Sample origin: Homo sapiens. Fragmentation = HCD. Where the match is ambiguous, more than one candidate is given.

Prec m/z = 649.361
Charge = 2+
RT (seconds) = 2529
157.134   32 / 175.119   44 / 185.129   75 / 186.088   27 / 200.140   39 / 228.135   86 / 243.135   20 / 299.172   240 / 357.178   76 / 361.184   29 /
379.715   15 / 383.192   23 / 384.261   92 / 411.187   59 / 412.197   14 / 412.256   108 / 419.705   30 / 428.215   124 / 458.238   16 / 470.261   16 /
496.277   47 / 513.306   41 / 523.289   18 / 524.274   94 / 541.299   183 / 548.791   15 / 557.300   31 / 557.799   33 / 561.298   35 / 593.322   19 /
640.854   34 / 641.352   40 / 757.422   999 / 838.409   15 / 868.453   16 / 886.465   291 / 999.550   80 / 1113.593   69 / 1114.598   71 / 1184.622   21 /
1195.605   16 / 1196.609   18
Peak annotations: 157.134 [a(2)], 175.119 [y(1)], 185.129 [b(2)], 186.088 [internal-AN], 200.140 [internal-NL-CO], 228.135 [internal-NL], 243.135 [internal-LE], 299.172 [b(3)], 357.178 [internal-NLE], 361.184 [y(3)], 384.261 [a(4)], 412.256 [b(4)], 428.215 [internal-ANLE], 513.306 [a(5)], 523.289 [b(5)-H2O], 524.274 [b(5)-NH3], 541.299 [b(5)], 548.791 [y(10)-NH3^2], 557.300 [y(10)^2], 557.799 [y(10)^2 M+1], 561.298 [y(5)], 640.854 [prec-NH3^2], 641.352 [prec-NH3^2 M+1], 757.422 [y(7)], 868.453 [y(8)-H2O], 886.465 [y(8)], 999.550 [y(9)], 1113.593 [y(10)], 1114.598 [y(10) M+1], 1184.622 [y(11)]
First choice: IANLEPVSLADR (confidence 99%)
Chemical formula: C56H96N16O19
Cleavages seen: 8 of 11
Protein: Exosome complex component RRP4 (EXOSC2, Q13868)
Position in protein: 220-231
Taxon: Homo sapiens